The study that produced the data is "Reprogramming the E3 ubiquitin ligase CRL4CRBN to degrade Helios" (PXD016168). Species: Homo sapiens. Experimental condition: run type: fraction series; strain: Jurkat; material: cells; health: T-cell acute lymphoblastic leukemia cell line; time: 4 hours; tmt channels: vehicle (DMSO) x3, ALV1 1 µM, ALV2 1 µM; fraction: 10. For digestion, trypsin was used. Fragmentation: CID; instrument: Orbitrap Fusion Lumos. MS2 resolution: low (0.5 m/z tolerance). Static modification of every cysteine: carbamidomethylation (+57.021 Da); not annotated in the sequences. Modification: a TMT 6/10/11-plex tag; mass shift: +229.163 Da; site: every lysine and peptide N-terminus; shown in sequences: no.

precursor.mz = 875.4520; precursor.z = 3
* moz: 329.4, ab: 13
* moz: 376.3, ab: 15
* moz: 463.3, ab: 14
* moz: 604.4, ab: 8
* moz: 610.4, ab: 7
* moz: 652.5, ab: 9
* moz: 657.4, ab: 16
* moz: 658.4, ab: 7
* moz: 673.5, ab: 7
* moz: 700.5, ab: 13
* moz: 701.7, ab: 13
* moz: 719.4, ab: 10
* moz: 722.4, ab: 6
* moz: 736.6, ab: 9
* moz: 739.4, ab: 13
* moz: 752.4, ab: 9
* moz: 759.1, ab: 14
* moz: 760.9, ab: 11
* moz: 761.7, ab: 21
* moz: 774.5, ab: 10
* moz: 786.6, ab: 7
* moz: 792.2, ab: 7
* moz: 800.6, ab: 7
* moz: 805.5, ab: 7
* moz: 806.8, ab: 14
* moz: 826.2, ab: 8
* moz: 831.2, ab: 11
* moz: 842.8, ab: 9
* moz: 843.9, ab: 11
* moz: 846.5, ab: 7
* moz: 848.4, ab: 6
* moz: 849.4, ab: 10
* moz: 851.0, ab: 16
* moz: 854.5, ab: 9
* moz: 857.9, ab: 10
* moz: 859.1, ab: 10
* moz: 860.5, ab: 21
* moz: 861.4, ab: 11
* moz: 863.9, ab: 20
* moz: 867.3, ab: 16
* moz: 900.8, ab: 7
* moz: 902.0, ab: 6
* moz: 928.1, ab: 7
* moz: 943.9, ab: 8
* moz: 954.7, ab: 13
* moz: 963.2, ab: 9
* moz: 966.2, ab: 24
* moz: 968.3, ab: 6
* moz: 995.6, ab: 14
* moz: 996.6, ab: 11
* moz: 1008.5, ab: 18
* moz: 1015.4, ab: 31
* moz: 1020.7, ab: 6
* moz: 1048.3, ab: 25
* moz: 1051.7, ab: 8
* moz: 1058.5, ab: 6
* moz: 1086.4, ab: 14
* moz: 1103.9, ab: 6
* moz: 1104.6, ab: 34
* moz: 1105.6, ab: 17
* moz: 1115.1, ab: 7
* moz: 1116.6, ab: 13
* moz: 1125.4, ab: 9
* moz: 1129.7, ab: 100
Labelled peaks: 376.3 is y1 +K, 463.3 is y2 +S, 610.4 is y3 +M[Oxidation], 739.4 is y4 +E, 995.6 is y6 +QQ, 760.9 is y11²⁺, 963.2 is y14²⁺ +CPF, 329.4 is b1 +V, 700.5 is b4 +EEL, 860.5 is b5 +C, 1104.6 is b7 +PF, 759.1 is b11²⁺, 1125.4 is b17²⁺, 722.4 is y4-NH3, 861.4 is b5 isotope, 996.6 is y6 isotope, 1105.6 is b7 isotope
Potential peptides:
- VEELCPFPLDSLQQEM[Oxidation]SK (prob. 99%)
PTMs: oxidation on M16; Elemental formula: C109[13C]8H188N24[15N]2O37S2; Intensity explained: 28%; Protein match: 2-oxoadipate dehydrogenase complex component E1 (DHTKD1, Q96HY7)